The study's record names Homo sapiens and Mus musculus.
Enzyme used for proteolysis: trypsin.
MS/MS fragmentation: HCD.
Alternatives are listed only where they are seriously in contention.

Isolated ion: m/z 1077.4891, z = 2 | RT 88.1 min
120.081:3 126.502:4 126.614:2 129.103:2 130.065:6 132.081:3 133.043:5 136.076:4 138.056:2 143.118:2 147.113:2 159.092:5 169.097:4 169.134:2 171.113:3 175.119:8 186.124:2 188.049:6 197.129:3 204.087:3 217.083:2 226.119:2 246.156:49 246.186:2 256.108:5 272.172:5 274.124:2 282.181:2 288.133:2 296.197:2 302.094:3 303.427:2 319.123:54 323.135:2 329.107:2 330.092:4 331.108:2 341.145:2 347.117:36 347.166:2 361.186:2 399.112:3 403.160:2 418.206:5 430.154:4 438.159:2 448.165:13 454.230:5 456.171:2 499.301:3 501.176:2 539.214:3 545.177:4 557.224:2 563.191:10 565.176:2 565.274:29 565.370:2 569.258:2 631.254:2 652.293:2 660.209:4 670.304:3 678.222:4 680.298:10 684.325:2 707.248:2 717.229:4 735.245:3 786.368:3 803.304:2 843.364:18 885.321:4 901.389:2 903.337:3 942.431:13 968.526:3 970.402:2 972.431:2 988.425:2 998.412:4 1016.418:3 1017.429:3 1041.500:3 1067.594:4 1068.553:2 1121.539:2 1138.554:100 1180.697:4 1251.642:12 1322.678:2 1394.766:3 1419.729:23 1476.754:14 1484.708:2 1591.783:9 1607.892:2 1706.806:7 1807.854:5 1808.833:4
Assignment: C(cam)WTDN(deam)GPALPVVYDFGDAR - very strong
PTMs: carbamidomethylation on C1 and deamidation on N5 | Chemical formula: C96H136N24O31S | Explained intensity: 80% | Bonds covered: 17 of 18 | From protein: Intelectin-1a (Itln1, O88310) | Species: Mus musculus | Residues whose order the peaks leave open: C1-W2
Interpreted peaks: y_1 (175.119), y_2 (246.156), y_3 (361.186), y_4 (418.206), y_5 (565.274), y_6 (680.298), y_7 (843.364), y_8 (942.431), y_9 (1041.500), y_10 (1138.554), y_11 (1251.642), y_12 (1322.678), y_13 (1419.729), y_14 (1476.754), y_15 (1591.783), y_16 (1706.806), y_17 (1807.854), b_2 (347.117), b_3 (448.165), b_4 (563.191), b_5 (678.222), b_6 (735.245), b_8 (903.337), b_9 (1016.418), y_10-NH3 (1121.539), b_2-H2O (329.107), b_3-H2O (430.154), b_4-H2O (545.177), b_5-H2O (660.209), b_6-H2O (717.229), b_8-H2O (885.321), b_9-H2O (998.412), a_1 (133.043), a_2 (319.123), a_6 (707.248), a_9 (988.425), int(PA) (169.097), int(PV-CO) (169.134), int(PV) (197.129), int(TD) (217.083), int(GPA) (226.119), int(PAL) (282.181), int(WT) (288.133), int(PVV) (296.197), int(N(deam)GPA) (341.145), int(WTD) (403.160), imm F (120.081), imm Y (136.076), imm W (159.092), b_9 M+1 (1017.429)